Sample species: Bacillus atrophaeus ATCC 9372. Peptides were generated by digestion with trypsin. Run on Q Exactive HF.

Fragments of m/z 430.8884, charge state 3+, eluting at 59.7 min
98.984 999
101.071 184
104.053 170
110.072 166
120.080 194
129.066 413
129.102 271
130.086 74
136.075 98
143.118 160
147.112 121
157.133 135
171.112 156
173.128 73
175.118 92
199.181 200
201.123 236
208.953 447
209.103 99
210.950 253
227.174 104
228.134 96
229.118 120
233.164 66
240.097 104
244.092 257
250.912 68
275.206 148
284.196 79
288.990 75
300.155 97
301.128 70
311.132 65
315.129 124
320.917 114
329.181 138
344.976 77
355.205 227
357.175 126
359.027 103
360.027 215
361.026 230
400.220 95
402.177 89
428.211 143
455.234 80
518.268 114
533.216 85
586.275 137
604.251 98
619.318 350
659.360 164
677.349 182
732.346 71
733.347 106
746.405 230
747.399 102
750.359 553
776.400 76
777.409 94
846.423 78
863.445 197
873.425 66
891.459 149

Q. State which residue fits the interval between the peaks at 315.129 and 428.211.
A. A difference of 113.082 is observed; it matches leucine or isoleucine (L/I), residue mass 113.084.

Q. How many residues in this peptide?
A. 12 amino acid residues.

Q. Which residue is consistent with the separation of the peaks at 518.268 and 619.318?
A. The spacing of 101.050 matches threonine (T), whose residue mass is 101.048.

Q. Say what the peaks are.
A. 147.112 -> y1 +K, 355.205 -> y3 +HA, 518.268 -> y4 +Y, 619.318 -> y5 +T, 750.359 -> y6 +M, 863.445 -> y7 +I, 129.066 -> b2 +AG, 315.129 -> b4 +AD, 428.211 -> b5 +L, 129.102 -> y1-H2O, 130.086 -> y1-NH3, 201.123 -> y2-NH3, 732.346 -> y6-H2O, 846.423 -> y7-NH3, 101.071 -> a2, 400.220 -> a5, 244.092 -> int(GAD), 300.155 -> int(ADL), 357.175 -> int(GADL), 402.177 -> int(TYH), 533.216 -> int(MTYH), 104.053 -> imm M, 110.072 -> imm H, 136.075 -> imm Y

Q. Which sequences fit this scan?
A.
1. AGADLIMTYHAK, secure, 99%

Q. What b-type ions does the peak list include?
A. b2, b4 and b5.